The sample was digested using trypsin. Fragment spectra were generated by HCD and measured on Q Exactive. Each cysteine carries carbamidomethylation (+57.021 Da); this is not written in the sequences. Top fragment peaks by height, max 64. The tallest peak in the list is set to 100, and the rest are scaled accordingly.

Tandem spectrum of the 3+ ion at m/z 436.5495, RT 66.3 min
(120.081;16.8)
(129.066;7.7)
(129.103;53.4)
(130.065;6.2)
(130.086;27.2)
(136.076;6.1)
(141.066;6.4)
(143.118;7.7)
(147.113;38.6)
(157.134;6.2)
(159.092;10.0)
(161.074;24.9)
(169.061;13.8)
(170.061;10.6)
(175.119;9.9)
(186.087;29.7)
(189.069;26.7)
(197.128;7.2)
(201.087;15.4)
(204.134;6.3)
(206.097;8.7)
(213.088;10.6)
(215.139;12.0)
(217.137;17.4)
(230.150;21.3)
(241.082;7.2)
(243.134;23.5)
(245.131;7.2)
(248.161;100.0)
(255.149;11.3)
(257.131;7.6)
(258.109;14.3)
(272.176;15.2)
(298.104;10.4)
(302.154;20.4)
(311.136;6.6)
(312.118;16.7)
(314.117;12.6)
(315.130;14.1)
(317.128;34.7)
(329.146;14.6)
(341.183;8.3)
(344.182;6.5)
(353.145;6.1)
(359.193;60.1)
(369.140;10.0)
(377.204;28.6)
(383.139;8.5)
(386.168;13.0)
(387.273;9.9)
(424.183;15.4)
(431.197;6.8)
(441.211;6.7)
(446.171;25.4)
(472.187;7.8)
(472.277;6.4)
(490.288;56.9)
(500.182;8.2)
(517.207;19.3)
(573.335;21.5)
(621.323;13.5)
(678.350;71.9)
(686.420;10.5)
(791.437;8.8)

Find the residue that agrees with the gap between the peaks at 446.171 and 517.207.
Between the peaks lies a gap of 71.036, matching alanine (A), for which the residue mass is 71.037.

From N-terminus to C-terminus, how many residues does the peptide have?
Peptide length = 12 residues.

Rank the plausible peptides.
MGQEALGMIETK
Reliability: 99%
Next best: n/a

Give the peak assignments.
y2+ 248.161, y6+ 678.350, y3-H2O+ 359.193, y4+ 490.288, y1-H2O+ 129.103, y1+ 147.113, b3+ 317.128, int GQ 186.087, y3+ 377.204, y1-NH3+ 130.086, b2+ 189.069, b4+ 446.171, a2+ 161.074, int IE 243.134, y2-H2O+ 230.150, int LGM 302.154, b5+ 517.207, int MI-CO 217.137, int EA 201.087, int QEA 329.146, int QE 258.109, int GQE 315.130, y5+ 621.323, int GQEA 386.168, int IE-CO 215.139, y7+ 791.437, b5-NH3+ 500.182, int MI 245.131, int GMIE 431.197, int QEA-H2O 311.136, int IET 344.182, y4-H2O+ 472.277

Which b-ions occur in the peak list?
b2, b3, b4 and b5.

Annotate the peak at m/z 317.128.
Ion b3+ is the peak at m/z 317.128: the first 3 residues (MGQ), charge 1+.